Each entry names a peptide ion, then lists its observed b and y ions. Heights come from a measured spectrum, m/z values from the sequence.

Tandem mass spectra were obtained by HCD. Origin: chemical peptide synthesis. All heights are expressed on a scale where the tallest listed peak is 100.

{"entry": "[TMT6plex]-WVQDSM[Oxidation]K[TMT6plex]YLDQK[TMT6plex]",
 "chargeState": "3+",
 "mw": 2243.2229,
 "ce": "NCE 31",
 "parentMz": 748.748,
 "mz": [376.276,416.250,504.334,515.318,619.361,626.887,643.377,675.368,732.445,743.921,756.900,758.403,865.463,870.955,895.509,914.998],
 "h": [14.3,35.7,100.0,21.4,21.4,14.3,21.4,14.3,21.4,42.8,14.3,71.4,14.3,50.0,14.3,21.4],
 "label": ["y1+","b1+","y2+","b2+","y3+","y6++","b3+","b7++","y4+","y8++","b8++","b4+","y10++","b10++","y5+","y11++"]}

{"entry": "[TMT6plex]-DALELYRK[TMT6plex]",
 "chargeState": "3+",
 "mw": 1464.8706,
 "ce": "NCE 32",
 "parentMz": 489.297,
 "mz": [266.692,345.197,348.224,376.276,404.766,416.234,469.287,525.829,529.318,545.808,561.348,658.361,695.440,771.445,934.508],
 "h": [3.0,17.0,4.0,35.0,100.0,19.0,4.0,5.0,36.0,12.0,54.0,99.0,1.0,31.0,4.0],
 "label": ["y2++","b1+","y3++","y1+","y4++","b2+","y5++","y6++","b3+","b7++","y7++","b4+","y3+","b5+","b6+"]}

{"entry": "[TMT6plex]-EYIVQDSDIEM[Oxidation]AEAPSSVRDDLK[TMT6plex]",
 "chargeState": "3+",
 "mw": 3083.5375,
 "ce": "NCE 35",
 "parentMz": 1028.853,
 "mz": [359.213,360.210,376.276,438.261,487.795,489.360,522.276,531.311,604.387,623.354,635.360,658.872,719.414,723.393,734.429,758.912,832.430,862.487,875.515,896.951,953.493,977.514,1054.523,1061.615,1064.546,1148.647,1179.573,1225.599,1241.086,1245.700,1292.657,1316.737,1421.700,1445.780,1516.817],
 "h": [71.0,5.0,30.0,2.0,5.0,67.0,94.0,5.0,22.0,25.0,100.0,56.0,12.0,8.0,72.0,15.0,3.0,29.0,4.0,2.0,5.0,47.0,6.0,5.0,10.0,4.0,75.0,3.0,2.0,40.0,18.0,21.0,15.0,12.0,12.0],
 "label": ["b1+","y4++","y1+","y5++","y6++","y2+","b2+","y7++","y3+","y9++","b3+","y10++","y4+","y11++","b4+","y12++","y13++","b5+","y5+","y14++","y15++","b6+","y17++","y7+","b7+","y8+","b8+","y20++","b20++","y9+","b9+","y10+","b10+","y11+","y12+"]}

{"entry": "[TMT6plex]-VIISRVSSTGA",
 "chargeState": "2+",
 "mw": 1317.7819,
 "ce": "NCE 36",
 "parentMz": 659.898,
 "mz": [147.076,248.124,329.239,335.156,399.774,442.323,449.308,492.824,536.340,555.407,586.864,615.374,642.439,677.358,764.390,877.474,990.558],
 "h": [14.0,21.0,100.0,6.0,37.0,50.0,4.0,9.0,8.0,42.0,14.0,21.0,14.0,7.0,16.0,33.0,71.0],
 "label": ["y2+","y3+","b1+","y4+","b5++","b2+","b6++","b7++","b8++","b3+","b9++","b10++","b4+","y7+","y8+","y9+","y10+"]}